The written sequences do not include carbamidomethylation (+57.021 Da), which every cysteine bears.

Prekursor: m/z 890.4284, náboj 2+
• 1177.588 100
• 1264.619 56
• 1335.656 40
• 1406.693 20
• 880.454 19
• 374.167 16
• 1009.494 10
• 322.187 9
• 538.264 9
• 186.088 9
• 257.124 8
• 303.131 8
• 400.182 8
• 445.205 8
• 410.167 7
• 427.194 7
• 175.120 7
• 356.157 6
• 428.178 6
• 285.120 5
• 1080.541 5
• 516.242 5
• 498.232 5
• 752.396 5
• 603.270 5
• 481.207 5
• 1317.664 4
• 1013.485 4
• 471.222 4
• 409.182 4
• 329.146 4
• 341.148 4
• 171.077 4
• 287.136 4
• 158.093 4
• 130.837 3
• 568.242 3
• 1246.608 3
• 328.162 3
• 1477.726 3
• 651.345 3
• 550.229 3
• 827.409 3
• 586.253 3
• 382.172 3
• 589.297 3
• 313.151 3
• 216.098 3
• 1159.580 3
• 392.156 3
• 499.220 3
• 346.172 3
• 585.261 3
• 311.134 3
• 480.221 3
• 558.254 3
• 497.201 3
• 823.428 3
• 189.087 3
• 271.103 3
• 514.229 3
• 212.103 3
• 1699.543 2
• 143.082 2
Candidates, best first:
1. STNAAASPAEGATISEFR (0.99)
Mass error: -0.7 ppm
Share of listed intensity explained: 83%
Backbone bonds with an ion: 15 of 17
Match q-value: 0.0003
Protein's organism: Drosophila melanogaster
Order not fixed by the main ion series: S1-T2, S15-E16
Annotated peaks: 175.120 y1, 322.187 y2, 538.264 y4, 651.345 y5, 752.396 y6, 823.428 y7, 880.454 y8, 1009.494 y9, 1080.541 y10, 1177.588 y11, 589.297 y11++, 1264.619 y12, 1335.656 y13, 1406.693 y14, 1477.726 y15, 189.087 b2, 303.131 b3, 374.167 b4, 445.205 b5, 516.242 b6, 603.270 b7, 158.093 y1-NH3, 1159.580 y11-H2O, 1246.608 y12-H2O, 171.077 b2-H2O, 285.120 b3-H2O, 356.157 b4-H2O, 427.194 b5-H2O, 428.178 b5-NH3, 498.232 b6-H2O, 499.220 b6-NH3, 585.261 b7-H2O, 586.253 b7-NH3, 346.172 a4, 143.082 int(AA), 186.088 int(NA), 216.098 int(TN), 257.124 int(NAA), 287.136 int(TNA), 328.162 int(NAAA), 329.146 int(AEGA)

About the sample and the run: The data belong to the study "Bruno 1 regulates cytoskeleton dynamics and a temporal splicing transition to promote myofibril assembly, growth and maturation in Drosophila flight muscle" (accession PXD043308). The sample was taken from Drosophila melanogaster. Sample conditions: material: flight muscle. Enzyme: trypsin. Acquired on Q Exactive HF with HCD.